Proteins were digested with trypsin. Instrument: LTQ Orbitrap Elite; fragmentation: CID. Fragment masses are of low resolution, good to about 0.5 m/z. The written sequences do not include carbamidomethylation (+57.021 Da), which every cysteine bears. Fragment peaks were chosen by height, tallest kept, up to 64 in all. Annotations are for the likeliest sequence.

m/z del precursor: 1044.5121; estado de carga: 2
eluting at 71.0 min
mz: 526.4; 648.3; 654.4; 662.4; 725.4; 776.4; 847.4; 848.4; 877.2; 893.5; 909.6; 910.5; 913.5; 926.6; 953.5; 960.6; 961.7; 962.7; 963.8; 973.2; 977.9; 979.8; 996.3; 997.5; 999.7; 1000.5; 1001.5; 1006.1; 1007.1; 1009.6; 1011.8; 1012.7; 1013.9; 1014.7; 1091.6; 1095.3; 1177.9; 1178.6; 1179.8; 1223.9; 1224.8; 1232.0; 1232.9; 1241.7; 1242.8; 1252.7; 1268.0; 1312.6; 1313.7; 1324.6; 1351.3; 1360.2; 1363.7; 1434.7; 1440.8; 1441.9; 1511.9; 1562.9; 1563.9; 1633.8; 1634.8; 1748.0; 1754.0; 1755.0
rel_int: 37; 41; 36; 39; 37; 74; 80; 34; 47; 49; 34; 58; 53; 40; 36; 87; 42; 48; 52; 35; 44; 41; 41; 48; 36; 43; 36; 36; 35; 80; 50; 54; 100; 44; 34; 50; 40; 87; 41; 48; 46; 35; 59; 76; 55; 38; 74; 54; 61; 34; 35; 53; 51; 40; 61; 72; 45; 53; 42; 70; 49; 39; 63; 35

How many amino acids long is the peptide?
Residue count: 20.

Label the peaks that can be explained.
y6 = 648.3, y7 +Q = 776.4, y8 +A = 847.4, y9 +L = 960.6, y10 +M = 1091.6, y11 +S = 1178.6, y13 +GQ = 1363.7, y14 +A = 1434.7, y15 +Q = 1562.9, y16 +A = 1633.8, b5 = 526.4, b6 +Q = 654.4, b7 +A = 725.4, b9 +GQ = 910.5, b10 +S = 997.5, b12 +ML = 1241.7, b13 +A = 1312.6, b14 +Q = 1440.8, b15 +A = 1511.9, b17 +NQ = 1754.0, b9-NH3 = 893.5, y8 13C = 848.4, y9 13C = 961.7, y11 13C = 1179.8, b12 13C = 1242.8, y15 13C = 1563.9, y16 13C = 1634.8, b17 13C = 1755.0

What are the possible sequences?
NNILAQAGQSMLAQANQSTQ
How sure: confident

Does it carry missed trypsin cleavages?
There are none.

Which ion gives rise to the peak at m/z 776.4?
Peak at m/z 776.4, assigned y7: the last 7 residues (QANQSTQ), charge 1+.

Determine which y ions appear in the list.
y6, y7, y8, y9, y10, y11, y13, y14, y15 and y16.